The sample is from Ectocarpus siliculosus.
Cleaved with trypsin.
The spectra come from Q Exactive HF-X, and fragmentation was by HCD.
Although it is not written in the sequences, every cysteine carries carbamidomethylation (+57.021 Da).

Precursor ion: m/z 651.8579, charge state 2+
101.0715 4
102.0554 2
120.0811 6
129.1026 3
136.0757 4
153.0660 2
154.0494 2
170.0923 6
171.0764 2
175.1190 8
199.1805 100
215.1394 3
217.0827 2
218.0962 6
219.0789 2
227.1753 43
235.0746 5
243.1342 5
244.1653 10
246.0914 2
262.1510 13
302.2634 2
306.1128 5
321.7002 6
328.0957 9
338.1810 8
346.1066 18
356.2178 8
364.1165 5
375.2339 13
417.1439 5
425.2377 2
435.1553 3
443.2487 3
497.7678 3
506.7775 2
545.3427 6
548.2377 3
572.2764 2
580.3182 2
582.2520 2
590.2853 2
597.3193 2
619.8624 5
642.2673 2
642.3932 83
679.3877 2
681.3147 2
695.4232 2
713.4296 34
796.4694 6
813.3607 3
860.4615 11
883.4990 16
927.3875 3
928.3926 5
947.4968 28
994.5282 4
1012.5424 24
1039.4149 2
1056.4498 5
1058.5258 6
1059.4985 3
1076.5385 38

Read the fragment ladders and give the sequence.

Neutral mass 1301.701 Da (precursor m/z 651.8579, 2+).

y ions: C-terminus first, starting mass water plus a proton (19.018):
y1 175.1190: +156.1012 = R
y2 262.1510: +87.0320 = S
y3 375.2339: +113.0829 = L/I
y5 545.3427: +170.1088 = tentatively A + V, or G + L/I, order unknown
y6 642.3932: +97.0505 = P
y7 713.4296: +71.0364 = A
y8 860.4615: +147.0319 = M(+15.99)
y9 947.4968: +87.0353 = S
y10 1076.5385: +129.0417 = E
Delta (MH+ - last y): 226.17 = tentatively L/I + L/I

We read the b series from the N-terminus, starting from a proton (1.007):
b2 227.1753: +226.1680 = tentatively L/I + L/I
b3 356.2178: +129.0425 = E
b4 443.2487: +87.0309 = S
b5 590.2853: +147.0366 = M(+15.99)

What the steps support is <226.1680>ESM(+15.99)AP<170.1088>LSR; they leave the rest open. I and L are not distinguished.

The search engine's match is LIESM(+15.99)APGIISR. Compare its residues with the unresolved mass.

226.1680: LI, 226.168 by calculation
170.1088: GI, 170.106 by calculation
Whole peptide: calculated 1301.701 Da, measured 1301.701.

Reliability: 99%
Matched peaks:
175.1190: y1
262.1510: y2
375.2339: y3
545.3427: y5
642.3932: y6
321.7002: y6^2
713.4296: y7
860.4615: y8
947.4968: y9
1076.5385: y10
227.1753: b2
356.2178: b3
443.2487: b4
590.2853: b5
695.4232: y7-18
796.4694: y8-64
883.4990: y9-64
1012.5424: y10-64
1058.5258: y10-18
425.2377: b4-18
572.2764: b5-18
199.1805: a2
619.8624: precursor-64^2
215.1394: IE-28 internal
217.0827: ES internal
219.0789: M(+15.99)A internal
235.0746: SM(+15.99) internal
243.1342: IE internal
306.1128: SM(+15.99)A internal
346.1066: ESM(+15.99)-18 internal
364.1165: ESM(+15.99) internal
435.1553: ESM(+15.99)A internal
102.0554: Imm-E